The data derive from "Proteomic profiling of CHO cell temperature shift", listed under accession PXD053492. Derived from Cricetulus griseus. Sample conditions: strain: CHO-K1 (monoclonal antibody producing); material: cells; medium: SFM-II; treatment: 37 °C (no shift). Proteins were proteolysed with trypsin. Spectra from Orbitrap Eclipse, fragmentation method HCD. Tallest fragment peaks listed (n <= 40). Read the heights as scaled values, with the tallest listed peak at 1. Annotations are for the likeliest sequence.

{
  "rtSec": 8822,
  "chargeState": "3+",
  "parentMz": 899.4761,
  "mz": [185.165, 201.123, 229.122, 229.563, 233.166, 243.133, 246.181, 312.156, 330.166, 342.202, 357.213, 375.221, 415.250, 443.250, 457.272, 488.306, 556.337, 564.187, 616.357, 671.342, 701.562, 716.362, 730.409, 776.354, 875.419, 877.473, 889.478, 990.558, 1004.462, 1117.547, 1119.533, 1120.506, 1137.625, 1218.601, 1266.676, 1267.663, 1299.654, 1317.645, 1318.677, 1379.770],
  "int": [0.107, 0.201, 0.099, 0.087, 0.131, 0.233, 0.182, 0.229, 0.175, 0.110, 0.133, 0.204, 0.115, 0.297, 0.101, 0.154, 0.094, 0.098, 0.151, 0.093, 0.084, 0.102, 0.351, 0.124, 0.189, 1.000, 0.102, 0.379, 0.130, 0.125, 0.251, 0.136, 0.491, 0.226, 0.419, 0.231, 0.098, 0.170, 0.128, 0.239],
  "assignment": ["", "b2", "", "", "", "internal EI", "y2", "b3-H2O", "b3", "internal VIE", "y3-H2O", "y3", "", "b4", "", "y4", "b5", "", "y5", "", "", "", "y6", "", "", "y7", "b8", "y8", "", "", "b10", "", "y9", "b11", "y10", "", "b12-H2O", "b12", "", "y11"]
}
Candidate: VTEILGFEDDVVIEFIFNQLEVK
Estimated probability: 90%
Runners-up: none found
Modifications: none | Theoretical neutral mass: 2695.3997 Da | Backbone bonds with an ion: 17 of 22 | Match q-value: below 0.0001